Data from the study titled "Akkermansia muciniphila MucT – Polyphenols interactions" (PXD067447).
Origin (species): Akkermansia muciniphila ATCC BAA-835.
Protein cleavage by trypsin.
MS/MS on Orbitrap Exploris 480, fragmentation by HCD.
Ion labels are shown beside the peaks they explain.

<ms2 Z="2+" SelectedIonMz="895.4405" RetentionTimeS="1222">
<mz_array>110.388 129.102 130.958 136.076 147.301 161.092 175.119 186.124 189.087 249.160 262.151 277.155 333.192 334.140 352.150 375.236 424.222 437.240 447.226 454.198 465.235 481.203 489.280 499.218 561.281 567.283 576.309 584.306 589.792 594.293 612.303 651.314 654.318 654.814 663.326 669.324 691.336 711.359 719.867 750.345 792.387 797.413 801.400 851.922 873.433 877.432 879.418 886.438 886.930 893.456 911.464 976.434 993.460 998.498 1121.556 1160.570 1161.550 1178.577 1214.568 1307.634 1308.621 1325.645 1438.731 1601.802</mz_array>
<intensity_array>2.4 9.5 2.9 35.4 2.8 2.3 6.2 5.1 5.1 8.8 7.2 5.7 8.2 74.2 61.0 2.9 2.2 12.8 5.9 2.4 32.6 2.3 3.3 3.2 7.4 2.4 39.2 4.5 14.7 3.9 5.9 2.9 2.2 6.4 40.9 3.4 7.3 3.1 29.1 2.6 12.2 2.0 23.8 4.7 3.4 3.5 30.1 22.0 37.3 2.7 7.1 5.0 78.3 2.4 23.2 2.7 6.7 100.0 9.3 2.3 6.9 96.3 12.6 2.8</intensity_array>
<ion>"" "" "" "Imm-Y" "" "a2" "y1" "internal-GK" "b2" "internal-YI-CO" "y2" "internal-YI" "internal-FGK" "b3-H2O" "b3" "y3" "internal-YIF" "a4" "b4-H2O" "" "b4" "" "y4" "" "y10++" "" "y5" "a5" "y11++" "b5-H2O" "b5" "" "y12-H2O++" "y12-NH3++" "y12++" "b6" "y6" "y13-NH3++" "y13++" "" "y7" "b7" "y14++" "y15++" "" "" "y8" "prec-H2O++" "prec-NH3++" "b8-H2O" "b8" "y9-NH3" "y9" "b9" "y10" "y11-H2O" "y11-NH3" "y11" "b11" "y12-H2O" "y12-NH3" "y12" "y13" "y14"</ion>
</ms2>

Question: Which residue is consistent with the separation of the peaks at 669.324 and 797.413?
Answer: The spacing comes out at 128.089. That corresponds to lysine (K), residue mass 128.095.

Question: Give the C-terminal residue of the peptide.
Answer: Arginine (R).

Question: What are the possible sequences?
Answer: STYIFGKNSTDSNISR
Reliability: very high
Next best: none

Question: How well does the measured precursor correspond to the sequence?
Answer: theoretical_mz=895.4394; error=+1.2 ppm.